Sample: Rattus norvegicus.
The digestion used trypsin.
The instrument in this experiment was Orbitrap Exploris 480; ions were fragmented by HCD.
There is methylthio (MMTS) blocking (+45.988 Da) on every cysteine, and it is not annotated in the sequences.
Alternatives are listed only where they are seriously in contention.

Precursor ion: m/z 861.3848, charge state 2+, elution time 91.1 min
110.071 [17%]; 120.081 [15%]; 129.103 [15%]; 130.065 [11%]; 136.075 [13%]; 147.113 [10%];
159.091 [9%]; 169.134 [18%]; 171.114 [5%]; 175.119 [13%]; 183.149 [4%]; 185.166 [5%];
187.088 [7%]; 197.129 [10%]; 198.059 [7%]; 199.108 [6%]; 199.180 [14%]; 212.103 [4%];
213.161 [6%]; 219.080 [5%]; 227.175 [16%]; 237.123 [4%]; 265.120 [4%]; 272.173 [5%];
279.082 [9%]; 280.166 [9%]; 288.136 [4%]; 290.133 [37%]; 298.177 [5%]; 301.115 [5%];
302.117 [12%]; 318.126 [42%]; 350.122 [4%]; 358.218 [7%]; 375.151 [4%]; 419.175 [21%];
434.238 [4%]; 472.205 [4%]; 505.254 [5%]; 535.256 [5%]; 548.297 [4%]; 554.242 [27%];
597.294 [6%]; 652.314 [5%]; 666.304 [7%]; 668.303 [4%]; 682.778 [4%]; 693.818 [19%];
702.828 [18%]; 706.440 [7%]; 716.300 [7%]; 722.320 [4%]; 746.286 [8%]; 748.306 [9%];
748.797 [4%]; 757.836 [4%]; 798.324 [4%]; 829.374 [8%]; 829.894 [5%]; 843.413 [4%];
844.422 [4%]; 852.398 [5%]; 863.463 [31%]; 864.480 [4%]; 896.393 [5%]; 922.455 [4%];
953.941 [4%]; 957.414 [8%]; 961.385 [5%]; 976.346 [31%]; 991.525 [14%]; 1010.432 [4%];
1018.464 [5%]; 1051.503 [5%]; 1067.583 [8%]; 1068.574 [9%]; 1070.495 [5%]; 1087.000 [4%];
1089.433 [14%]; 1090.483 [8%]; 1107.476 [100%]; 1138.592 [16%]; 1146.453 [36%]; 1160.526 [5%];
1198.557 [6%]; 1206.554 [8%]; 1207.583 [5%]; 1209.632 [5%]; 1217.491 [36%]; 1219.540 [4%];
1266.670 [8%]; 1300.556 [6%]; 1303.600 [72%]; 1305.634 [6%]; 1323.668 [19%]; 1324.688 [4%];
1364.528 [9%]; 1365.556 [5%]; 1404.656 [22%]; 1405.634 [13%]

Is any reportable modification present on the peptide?
Yes, it is modified: oxidation on M4.

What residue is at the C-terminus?
Arginine [R].

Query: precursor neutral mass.
1720.755 Da, where the mass equals 2 times (m/z − 1.00728).

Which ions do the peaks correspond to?
y1 at 175.119, y4 at 434.238, y5 at 597.294, y6 at 746.286, y8 at 976.346, y9 at 1089.433, y10 at 1146.453, y11 at 1217.491, y12 at 1364.528, y12++ at 682.778, b2 at 227.175, b3 at 358.218, b4 at 505.254, b8-H2O at 843.413, a2 at 199.180, precursor-CH4SO++ at 829.374, imm(Y) at 136.075, b8-H2O M+1 at 844.422

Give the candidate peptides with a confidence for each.
LLMM[Oxidation]AGIDDCYTSAR
Match probability: 90%
Likely interfering peptide: VGDGAGGAFQPYLDSLR [z=2] - y7 at 863.463, y8 at 991.525, y9 at 1138.592, y10 at 1209.632, y12 at 1323.668